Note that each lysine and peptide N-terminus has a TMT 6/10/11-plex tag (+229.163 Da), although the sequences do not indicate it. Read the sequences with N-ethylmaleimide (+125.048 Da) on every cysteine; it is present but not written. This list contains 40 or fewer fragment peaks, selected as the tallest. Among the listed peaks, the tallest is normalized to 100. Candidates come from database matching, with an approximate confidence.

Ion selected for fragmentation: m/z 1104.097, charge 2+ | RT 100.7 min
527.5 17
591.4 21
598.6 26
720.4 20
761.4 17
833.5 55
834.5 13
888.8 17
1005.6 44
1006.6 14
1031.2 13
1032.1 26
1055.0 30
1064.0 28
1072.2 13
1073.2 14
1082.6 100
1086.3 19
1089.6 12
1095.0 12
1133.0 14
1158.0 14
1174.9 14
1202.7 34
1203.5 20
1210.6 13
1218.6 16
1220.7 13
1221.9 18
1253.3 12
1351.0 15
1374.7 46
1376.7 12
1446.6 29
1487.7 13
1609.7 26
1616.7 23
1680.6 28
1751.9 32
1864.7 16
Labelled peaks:
- y4+, 591.4
- y5+, 720.4
- y6+, 833.5
- y8+, 1005.6
- y10+, 1218.6
- y11+, 1446.6
- y12+, 1609.7
- y13+, 1680.6
- y14+, 1751.9
- y15+, 1864.7
- b3+, 527.5
- b4+, 598.6
- b5+, 761.4
- b8+, 1202.7
- b10+, 1374.7
- b11+, 1487.7
- b12+, 1616.7
- p-H2O++, 1095.0
- y6+ isotope, 834.5
- y8+ isotope, 1006.6
Candidate peptides:
* LIAAYCNVGDIEGASK (99%)
Modifications: only the fixed ones | Monoisotopic mass: 2206.1710 Da | Backbone bonds with an ion: 10 of 15 | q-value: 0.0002 | Protein: Leucine-rich PPR motif-containing protein, mitochondrial (Lrpprc, Q6PB66) | Location: 202-217 | Residues whose order the peaks leave open: N7-V8, G9-D10, G13-K16

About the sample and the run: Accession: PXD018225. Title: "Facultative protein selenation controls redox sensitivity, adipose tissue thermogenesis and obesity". The sample was taken from Mus musculus. Cleaved with trypsin. Instrument used: LTQ Orbitrap Velos. Fragmentation used: CID. Fragments were measured at unit resolution, so match them within 0.5 m/z.